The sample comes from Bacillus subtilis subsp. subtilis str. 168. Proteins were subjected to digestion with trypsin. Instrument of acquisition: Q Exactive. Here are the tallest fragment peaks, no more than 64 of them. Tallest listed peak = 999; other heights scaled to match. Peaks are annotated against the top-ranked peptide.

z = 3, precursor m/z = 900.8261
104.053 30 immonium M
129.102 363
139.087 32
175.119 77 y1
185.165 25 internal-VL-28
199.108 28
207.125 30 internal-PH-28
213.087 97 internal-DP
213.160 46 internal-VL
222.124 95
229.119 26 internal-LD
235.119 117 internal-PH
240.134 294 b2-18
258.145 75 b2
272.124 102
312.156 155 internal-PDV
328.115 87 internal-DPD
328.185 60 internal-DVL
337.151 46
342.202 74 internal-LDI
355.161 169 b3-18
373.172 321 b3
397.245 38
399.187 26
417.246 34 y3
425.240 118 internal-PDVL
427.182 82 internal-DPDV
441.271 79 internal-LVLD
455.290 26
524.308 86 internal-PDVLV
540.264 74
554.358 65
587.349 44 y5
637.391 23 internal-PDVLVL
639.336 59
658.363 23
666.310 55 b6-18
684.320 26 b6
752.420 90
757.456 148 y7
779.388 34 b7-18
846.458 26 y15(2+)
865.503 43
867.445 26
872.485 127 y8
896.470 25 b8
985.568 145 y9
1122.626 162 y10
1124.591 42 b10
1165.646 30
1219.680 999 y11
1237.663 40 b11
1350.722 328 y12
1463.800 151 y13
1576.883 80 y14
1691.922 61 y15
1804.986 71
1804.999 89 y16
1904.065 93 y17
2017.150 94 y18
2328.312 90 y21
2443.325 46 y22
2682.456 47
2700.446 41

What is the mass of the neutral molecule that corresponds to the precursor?
With 1.00728 as the proton mass, (m/z − 1.00728) × 3 = 2699.456 Da.

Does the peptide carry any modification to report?
No, none.

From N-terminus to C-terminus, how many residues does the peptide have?
24 residues long.

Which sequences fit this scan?
EKDPDVLVLDIIMPHLDGLAVLER
Confidence: almost certain, 99%